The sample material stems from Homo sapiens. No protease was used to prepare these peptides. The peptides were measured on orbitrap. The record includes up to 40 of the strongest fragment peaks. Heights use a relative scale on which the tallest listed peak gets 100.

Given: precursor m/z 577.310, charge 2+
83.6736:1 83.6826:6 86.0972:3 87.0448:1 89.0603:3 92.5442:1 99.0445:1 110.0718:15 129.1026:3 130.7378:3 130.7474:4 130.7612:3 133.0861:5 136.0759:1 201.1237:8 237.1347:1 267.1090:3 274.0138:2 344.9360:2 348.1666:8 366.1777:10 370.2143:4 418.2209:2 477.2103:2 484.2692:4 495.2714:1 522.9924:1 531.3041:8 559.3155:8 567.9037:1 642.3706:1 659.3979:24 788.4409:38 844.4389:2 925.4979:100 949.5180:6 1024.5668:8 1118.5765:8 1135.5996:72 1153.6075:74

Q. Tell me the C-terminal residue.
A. W, tryptophan.

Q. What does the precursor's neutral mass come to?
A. The neutral mass is 1152.605 Da, from (m/z − 1.00728) × 2.

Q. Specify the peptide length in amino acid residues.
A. A total of 9 residues.

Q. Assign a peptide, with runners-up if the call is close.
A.
- EVHEKLRGW (99%)

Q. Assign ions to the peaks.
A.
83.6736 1 ?
83.6826 6 ?
86.0972 3 imm(L/I)
87.0448 1 ?
89.0603 3 ?
92.5442 1 ?
99.0445 1 ?
110.0718 15 imm(H)
129.1026 3 ?
130.7378 3 ?
130.7474 4 ?
130.7612 3 ?
133.0861 5 ?
136.0759 1 ?
201.1237 8 a_2
237.1347 1 internal-VH
267.1090 3 internal-HE
274.0138 2 ?
344.9360 2 ?
348.1666 8 b_3-H2O
366.1777 10 b_3
370.2143 4 ?
418.2209 2 y_3
477.2103 2 b_4-H2O
484.2692 4 ?
495.2714 1 ?
522.9924 1 ?
531.3041 8 y_4
559.3155 8 ?
567.9037 1 ?
642.3706 1 y_5-NH3
659.3979 24 y_5
788.4409 38 y_6
844.4389 2 ?
925.4979 100 y_7
949.5180 6 b_8
1024.5668 8 y_8
1118.5765 8 ?
1135.5996 72 ?
1153.6075 74 prec